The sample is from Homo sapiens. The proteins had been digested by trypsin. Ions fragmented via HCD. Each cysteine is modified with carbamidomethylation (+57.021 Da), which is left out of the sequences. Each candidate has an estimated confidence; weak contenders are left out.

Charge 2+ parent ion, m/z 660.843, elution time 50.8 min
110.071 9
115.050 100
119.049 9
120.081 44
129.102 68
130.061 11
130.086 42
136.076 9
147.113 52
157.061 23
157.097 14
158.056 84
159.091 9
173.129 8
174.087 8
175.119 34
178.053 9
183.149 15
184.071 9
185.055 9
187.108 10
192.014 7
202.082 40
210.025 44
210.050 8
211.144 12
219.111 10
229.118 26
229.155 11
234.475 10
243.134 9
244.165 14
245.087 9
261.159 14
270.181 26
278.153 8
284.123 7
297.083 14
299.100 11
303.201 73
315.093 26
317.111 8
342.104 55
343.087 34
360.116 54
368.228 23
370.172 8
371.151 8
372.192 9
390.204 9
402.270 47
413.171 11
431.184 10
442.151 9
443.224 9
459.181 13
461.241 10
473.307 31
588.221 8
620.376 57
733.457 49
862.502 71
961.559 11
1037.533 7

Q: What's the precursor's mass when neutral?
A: Evaluating 2 × (m/z − 1.00728) gives 1319.671 Da.

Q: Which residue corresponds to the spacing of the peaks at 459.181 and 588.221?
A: That is a gap of 129.040, so it matches glutamate (E) (residue mass 129.043).

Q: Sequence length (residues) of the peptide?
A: It contains 12 residues.

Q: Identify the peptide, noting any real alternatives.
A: [Carbamyl]-NSDVEIFAVGVK [very high]

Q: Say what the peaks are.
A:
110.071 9 unknown
115.050 100 unknown
119.049 9 unknown
120.081 44 imm. F
129.102 68 y1-H2O
130.061 11 a1
130.086 42 y1-NH3
136.076 9 unknown
147.113 52 y1
157.061 23 unknown
157.097 14 VG internal
158.056 84 b1
159.091 9 unknown
173.129 8 unknown
174.087 8 unknown
175.119 34 unknown
178.053 9 unknown
183.149 15 unknown
184.071 9 unknown
185.055 9 unknown
187.108 10 unknown
192.014 7 unknown
202.082 40 unknown
210.025 44 unknown
210.050 8 unknown
211.144 12 unknown
219.111 10 FA internal
229.118 26 VE internal
229.155 11 y2-NH3
234.475 10 unknown
243.134 9 EI internal
244.165 14 unknown
245.087 9 b2
261.159 14 IF internal
270.181 26 unknown
278.153 8 unknown
284.123 7 unknown
297.083 14 unknown
299.100 11 unknown
303.201 73 y3
315.093 26 unknown
317.111 8 unknown
342.104 55 b3-H2O
343.087 34 b3-NH3
360.116 54 b3
368.228 23 unknown
370.172 8 unknown
371.151 8 unknown
372.192 9 EIF-H2O internal
390.204 9 EIF internal
402.270 47 y4
413.171 11 unknown
431.184 10 a4
442.151 9 b4-NH3
443.224 9 unknown
459.181 13 b4
461.241 10 EIFA internal
473.307 31 y5
588.221 8 b5
620.376 57 y6
733.457 49 y7
862.502 71 y8
961.559 11 y9
1037.533 7 unknown

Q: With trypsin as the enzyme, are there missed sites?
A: Zero missed sites.

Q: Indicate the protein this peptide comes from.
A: Collagen alpha-1(XII) chain (COL12A1, Q99715), residues 566 to 577.

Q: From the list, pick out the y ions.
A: y1, y3, y4, y5, y6, y7, y8 and y9.